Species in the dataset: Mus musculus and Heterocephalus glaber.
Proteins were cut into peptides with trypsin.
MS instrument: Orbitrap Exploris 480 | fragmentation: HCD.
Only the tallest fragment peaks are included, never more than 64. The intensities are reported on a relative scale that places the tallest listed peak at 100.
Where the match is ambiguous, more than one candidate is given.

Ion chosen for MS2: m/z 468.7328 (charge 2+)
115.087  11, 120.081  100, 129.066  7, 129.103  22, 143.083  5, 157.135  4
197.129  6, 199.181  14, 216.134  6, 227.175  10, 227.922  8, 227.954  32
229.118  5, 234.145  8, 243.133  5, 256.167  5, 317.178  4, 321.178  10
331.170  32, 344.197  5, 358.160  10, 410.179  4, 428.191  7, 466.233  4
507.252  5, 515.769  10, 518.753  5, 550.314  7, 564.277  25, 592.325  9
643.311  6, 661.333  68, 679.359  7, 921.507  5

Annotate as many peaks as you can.
234.15,y2 +SK
321.18,y3 +S
564.28,y5 +GW
661.33,y6 +P
331.17,y6^2+
129.07,b2 +GA
129.10,y1-H2O
216.13,y2-H2O
428.19,int PGWS
120.08,immonium F

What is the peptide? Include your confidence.
GAFPGWSSK (99%)